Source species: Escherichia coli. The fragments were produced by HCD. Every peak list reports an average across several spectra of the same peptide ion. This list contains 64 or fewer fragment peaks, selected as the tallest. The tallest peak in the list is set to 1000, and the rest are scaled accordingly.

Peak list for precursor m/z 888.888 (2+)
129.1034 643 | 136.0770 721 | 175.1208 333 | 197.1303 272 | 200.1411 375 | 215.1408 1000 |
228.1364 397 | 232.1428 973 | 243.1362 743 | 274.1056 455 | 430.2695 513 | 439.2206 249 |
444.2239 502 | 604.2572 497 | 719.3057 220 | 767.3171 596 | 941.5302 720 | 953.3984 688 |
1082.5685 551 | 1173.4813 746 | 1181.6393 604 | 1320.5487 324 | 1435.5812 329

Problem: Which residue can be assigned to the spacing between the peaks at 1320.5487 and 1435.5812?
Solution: The gap comes to 115.0325. The residue that fits is aspartate (D), residue mass 115.0269.

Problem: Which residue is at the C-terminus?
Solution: R (arginine).

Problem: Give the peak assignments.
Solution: 175.1208 y_1 +R, 232.1428 y_2 +G, 444.2239 y_4 +PD, 604.2572 y_5 +C[+57.0215], 767.3171 y_6 +Y, 953.3984 y_7 +W, 1173.4813 y_9 +GY, 1320.5487 y_10 +F, 1435.5812 y_11 +D, 243.1362 b_2 +EL, 439.2206 b_4-H2O, 215.1408 a_2, 136.0770 Y immonium

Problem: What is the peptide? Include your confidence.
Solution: ELVDFGYWYC[+57.0215]PDGR [99%]